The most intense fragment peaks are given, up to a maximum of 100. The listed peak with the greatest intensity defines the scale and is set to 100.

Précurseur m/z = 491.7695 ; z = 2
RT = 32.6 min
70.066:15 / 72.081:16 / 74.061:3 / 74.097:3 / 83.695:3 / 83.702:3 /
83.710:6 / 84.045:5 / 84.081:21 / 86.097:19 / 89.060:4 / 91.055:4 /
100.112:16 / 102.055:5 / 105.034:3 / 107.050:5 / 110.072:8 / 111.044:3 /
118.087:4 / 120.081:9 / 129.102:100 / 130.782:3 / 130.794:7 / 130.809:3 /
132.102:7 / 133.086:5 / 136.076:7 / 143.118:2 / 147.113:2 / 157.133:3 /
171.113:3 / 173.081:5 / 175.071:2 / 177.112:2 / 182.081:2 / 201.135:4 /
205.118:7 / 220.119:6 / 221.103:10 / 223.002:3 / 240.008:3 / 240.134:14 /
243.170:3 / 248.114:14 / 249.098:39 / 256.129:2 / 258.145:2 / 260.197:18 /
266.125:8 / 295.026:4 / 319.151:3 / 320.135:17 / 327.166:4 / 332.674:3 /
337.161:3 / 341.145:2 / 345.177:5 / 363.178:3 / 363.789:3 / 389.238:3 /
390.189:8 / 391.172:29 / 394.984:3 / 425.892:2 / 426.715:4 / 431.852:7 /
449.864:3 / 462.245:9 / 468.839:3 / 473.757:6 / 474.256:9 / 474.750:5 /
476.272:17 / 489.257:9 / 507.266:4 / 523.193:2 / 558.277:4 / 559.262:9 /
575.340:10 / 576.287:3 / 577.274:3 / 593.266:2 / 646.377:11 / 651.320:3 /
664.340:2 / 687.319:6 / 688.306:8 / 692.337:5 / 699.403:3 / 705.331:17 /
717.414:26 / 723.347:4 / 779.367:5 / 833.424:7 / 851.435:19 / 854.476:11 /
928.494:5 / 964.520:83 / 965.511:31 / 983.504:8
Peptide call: QHAAVSEKL, 99%
PTMs: none; Mass error: +0.1 ppm; Matched intensity: 44%; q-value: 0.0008; Protein match: Sister chromatid cohesion protein PDS5 homolog B (PDS5B, Q9NTI5); Observed mass: 981.524 Da; Residues the ladder does not order: none
Assigned peaks:
72.081  immonium V
84.045  immonium E-H2O
84.081  immonium K-NH3
86.097  immonium L/I
102.055  immonium E
110.072  immonium H
132.102  y1
240.134  internal AVS-H2O
243.170  y2-NH3
248.114  b2-H2O
249.098  b2-NH3
258.145  internal AVS
260.197  y2
266.125  b2
319.151  b3-H2O
320.135  b3-NH3
327.166  internal SEK-H2O
337.161  b3
345.177  internal SEK
389.238  y3
390.189  b4-H2O
391.172  b4-NH3
476.272  y4
489.257  b5-H2O
507.266  b5
575.340  y5
576.287  b6-H2O
577.274  b6-NH3
646.377  y6
699.403  y7-H2O
705.331  b7-H2O
717.414  y7
723.347  b7
833.424  b8-H2O
851.435  b8
854.476  y8

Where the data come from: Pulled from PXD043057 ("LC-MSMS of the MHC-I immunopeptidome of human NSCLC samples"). The sample under study is from Homo sapiens. Protease treatment was omitted before the peptides were measured. Note that the instrument was orbitrap.